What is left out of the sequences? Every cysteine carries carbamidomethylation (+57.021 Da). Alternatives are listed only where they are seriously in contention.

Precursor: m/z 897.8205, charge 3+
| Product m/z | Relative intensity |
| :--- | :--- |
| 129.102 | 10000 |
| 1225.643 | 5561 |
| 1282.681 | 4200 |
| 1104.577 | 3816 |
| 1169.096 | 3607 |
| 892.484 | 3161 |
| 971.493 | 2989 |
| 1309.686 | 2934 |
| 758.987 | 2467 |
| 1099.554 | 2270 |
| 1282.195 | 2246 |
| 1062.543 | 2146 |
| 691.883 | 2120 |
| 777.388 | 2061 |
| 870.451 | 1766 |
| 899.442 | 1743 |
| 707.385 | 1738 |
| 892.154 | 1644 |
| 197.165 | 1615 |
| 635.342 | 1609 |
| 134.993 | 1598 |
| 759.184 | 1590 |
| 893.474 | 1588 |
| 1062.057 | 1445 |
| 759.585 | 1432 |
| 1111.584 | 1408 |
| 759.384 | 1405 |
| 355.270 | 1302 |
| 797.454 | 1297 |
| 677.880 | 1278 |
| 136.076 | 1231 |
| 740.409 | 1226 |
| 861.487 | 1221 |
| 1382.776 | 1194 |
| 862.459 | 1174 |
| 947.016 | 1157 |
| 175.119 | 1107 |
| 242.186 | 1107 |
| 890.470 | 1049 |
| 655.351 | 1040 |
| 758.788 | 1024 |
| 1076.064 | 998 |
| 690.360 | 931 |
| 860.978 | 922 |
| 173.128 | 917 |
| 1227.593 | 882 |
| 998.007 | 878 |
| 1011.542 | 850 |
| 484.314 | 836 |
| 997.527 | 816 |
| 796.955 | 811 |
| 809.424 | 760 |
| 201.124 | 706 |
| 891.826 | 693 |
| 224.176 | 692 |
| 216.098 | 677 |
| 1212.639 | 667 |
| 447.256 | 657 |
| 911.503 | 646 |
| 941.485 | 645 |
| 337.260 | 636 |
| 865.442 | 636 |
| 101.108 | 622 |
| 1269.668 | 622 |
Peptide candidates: {"KLLEGEESRINLPIQTYSALNFR": "firm, 99%"}
Molecular formula: C120H195N33O37
Matched intensity: 55%
Bonds covered: 15 of 22
Source protein: Desmin (DES, P17661)
Residues the ladder does not order: S8-N11, S18-F22
Interpreted peaks: 175.119 y1; 707.385 y6; 870.451 y7; 971.493 y8; 1099.554 y9; 1212.639 y10; 1309.686 y11; 655.351 y11 2+; 947.016 y16 2+; 1011.542 y17 2+; 1076.064 y18 2+; 1104.577 y19 2+; 1169.096 y20 2+; 1225.643 y21 2+; 1282.195 y22 2+; 242.186 b2; 355.270 b3; 484.314 b4; 1269.668 b11; 635.342 b11 2+; 1382.776 b12; 691.883 b12 2+; 740.409 b13 2+; 796.955 b14 2+; 860.978 b15 2+; 911.503 b16 2+; 690.360 y6-NH3; 224.176 b2-H2O; 337.260 b3-H2O; 101.108 a1; 891.826 precursor-H2O 3+; 892.154 precursor-NH3 3+; 136.076 imm. Y; 797.454 b14 2+ isotope; 861.487 b15 2+ isotope; 892.484 precursor-NH3 3+ isotope

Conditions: The sample comes from Homo sapiens. Recorded for this sample: run type: fraction series; material: ureter tissue; clinical group: healthy; extract: whole tissue protein extract, OFFGel isoelectric focusing prefractionation, tryptic digest; method: Q Exactive, 120 min reversed-phase gradient, DDA; fraction: OFFGel fraction 2. The protease here was trypsin. The fragments were produced by HCD.